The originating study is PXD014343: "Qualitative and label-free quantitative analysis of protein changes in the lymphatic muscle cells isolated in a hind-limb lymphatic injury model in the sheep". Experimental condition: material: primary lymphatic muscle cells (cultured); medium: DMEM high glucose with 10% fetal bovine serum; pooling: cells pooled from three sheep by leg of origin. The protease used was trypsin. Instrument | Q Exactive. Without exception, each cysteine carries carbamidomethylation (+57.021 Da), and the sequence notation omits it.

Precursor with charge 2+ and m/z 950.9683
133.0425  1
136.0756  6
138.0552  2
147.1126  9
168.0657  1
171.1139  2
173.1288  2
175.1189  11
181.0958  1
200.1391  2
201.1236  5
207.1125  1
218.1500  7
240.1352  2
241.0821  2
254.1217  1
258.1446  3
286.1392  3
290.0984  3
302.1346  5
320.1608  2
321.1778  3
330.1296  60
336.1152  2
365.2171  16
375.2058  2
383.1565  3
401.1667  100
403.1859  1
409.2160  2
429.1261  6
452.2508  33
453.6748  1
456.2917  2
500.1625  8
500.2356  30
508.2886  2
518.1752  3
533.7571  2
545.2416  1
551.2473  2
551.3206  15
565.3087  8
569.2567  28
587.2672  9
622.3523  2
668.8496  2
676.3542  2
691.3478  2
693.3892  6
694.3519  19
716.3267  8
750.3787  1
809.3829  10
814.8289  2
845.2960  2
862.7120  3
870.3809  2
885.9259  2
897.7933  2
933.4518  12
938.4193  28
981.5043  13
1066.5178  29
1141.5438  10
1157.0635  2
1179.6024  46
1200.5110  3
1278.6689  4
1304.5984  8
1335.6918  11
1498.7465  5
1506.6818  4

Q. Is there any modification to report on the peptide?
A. No modification to report.

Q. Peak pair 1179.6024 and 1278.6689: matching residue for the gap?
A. The residue mass of valine (V) is 99.0684, which matches the gap of 99.0665.

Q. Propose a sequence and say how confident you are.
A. {"LSSDYGVLKEDEGVAYR": "99%"}

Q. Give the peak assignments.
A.
175.1189,y1
409.2160,y3
508.2886,y4
565.3087,y5
694.3519,y6
809.3829,y7
938.4193,y8
1066.5178,y9
533.7571,y9^2
1179.6024,y10
1278.6689,y11
1335.6918,y12
1498.7465,y13
201.1236,b2
403.1859,b4
173.1288,a2
286.1392,internal-EGV
290.0984,internal-SSD
320.1608,internal-YGV
401.1667,internal-DEGV
136.0756,immonium Y

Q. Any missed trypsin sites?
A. 1, located after K9.

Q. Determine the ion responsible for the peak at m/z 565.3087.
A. m/z 565.3087 is labelled y5, which refers to the last 5 residues (GVAYR), charge 1+.